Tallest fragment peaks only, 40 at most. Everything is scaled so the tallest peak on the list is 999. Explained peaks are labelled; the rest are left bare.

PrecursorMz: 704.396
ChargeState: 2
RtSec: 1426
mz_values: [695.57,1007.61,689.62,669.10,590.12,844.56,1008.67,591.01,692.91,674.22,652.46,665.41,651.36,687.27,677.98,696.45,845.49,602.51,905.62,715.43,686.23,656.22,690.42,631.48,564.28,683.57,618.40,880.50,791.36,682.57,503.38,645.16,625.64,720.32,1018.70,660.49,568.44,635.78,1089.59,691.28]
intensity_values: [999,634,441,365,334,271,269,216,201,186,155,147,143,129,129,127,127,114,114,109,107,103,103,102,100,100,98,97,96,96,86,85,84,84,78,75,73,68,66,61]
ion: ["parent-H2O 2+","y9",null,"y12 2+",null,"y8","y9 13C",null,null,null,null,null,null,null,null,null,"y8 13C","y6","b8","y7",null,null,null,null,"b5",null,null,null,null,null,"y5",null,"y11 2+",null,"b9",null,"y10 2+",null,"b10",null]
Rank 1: ASNKYELVLATAK
Confidence in the match: secure
Mods: none | Monoisotopic mass: 1406.7769 Da | Bonds covered: 10 of 12 | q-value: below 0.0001 | Organism: Eubacterium limosum | Order not fixed by the main ion series: T11-K13

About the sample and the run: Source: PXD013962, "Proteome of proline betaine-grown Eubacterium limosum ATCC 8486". In terms of species, the sample is from Eubacterium limosum. Conditions of this sample: strain: ATCC 8486; material: cells; medium: defined medium with 50 mM proline betaine; treatment: growth substrate proline betaine. Proteins were subjected to digestion with trypsin. Which instrument? Orbitrap Fusion. Fragment tolerance: 0.5 m/z.